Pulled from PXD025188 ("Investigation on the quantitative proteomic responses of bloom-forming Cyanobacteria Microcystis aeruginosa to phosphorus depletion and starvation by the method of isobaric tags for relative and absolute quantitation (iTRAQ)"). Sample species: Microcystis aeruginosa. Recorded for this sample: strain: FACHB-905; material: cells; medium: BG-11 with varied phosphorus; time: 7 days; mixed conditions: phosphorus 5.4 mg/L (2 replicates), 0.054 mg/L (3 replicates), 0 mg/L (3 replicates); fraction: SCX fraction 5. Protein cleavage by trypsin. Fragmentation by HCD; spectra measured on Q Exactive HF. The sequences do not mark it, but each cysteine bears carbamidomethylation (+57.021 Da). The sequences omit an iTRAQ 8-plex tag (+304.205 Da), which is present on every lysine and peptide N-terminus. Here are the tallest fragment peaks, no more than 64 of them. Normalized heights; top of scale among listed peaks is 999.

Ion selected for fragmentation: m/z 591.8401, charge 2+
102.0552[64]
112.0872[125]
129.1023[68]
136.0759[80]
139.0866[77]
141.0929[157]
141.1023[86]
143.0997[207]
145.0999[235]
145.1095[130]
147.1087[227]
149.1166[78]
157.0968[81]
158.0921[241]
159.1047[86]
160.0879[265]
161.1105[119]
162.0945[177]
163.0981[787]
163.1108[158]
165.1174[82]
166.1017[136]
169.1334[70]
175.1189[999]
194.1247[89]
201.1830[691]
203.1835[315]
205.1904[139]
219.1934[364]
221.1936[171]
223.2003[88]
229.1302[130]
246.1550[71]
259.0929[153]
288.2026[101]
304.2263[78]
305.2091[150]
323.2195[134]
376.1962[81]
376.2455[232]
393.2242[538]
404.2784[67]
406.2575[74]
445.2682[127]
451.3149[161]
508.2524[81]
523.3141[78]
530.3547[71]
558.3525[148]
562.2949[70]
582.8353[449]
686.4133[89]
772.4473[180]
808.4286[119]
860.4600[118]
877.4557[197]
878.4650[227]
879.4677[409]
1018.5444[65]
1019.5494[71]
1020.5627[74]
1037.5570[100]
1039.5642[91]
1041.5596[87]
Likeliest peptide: TGIVDFAR
Reliability: 98%
Next best: nothing close
Mods: only the fixed ones; Elemental formula: C46[13C]7H87N14[15N]O15; Calculated monoisotopic mass: 1181.6711 Da; Precursor mass error: -4.6 ppm; Source protein: Bifunctional purine biosynthesis protein PurH (purH, B0JL55); Residues: 13-20
Peak labels: 112.09 -> immonium R-NH3, 158.09 -> y1-NH3, 175.12 -> y1, 229.13 -> y2-NH3, 246.16 -> y2, 376.20 -> y3-NH3, 393.22 -> y3, 406.26 -> b1, 445.27 -> b2-H2O, 508.25 -> y4, 558.35 -> b3-H2O, 582.84 -> precursor-H2O^2, 772.45 -> b5-H2O